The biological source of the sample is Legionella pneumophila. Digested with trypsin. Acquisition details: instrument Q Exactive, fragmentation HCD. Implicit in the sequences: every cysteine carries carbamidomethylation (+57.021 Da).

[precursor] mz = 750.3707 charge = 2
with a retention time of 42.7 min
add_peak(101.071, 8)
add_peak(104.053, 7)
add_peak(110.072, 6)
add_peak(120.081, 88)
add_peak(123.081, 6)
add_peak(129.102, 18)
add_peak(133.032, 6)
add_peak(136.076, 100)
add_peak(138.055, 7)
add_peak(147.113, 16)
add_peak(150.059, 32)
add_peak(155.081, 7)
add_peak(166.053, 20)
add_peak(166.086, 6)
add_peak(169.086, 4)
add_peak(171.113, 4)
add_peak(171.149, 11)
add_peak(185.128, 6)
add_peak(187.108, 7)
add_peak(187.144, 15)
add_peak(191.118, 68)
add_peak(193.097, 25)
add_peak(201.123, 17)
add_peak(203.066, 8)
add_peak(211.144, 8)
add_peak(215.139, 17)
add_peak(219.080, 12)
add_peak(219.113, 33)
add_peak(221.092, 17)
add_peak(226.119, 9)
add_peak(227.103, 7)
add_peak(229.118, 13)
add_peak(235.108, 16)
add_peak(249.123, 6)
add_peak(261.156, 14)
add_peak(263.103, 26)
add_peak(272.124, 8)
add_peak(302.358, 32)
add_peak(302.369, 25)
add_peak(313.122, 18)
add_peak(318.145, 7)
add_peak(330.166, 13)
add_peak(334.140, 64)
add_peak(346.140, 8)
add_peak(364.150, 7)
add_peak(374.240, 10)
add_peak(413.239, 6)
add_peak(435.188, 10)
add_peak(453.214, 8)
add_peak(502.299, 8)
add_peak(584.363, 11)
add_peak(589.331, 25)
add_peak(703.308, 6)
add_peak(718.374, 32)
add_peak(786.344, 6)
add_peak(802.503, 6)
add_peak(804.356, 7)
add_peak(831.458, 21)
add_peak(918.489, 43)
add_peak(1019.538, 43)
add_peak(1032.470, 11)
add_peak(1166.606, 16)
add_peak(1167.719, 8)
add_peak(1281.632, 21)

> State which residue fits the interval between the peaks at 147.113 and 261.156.
The two peaks differ by 114.043; this matches asparagine (N), residue mass 114.043.

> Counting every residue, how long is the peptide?
13 residues long.

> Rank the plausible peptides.
AFDFTSIESQLNK
Confidence: 99%

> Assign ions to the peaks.
101.071 -> Q immonium; 120.081 -> F immonium; 129.102 -> y1-H2O; 147.113 -> y1; 191.118 -> a2; 201.123 -> internal-SI; 219.113 -> b2; 235.108 -> internal-FD-CO; 249.123 -> internal-FT; 261.156 -> y2; 263.103 -> internal-FD; 330.166 -> internal-SIE; 334.140 -> b3; 346.140 -> internal-DFT-H2O; 364.150 -> internal-DFT; 374.240 -> y3; 502.299 -> y4; 589.331 -> y5; 718.374 -> y6; 831.458 -> y7; 918.489 -> y8; 1019.538 -> y9; 1166.606 -> y10; 1281.632 -> y11

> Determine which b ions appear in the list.
b2 and b3.

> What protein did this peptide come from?
Type IV secretion protein IcmL (JBJ86_10460, A0AAN5T1P1), residues 505 to 517.

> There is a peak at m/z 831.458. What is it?
Ion: y7. m/z: 831.458. Corresponds to the last 7 residues (IESQLNK), charge 1+.

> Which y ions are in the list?
y1, y2, y3, y4, y5, y6, y7, y8, y9, y10 and y11.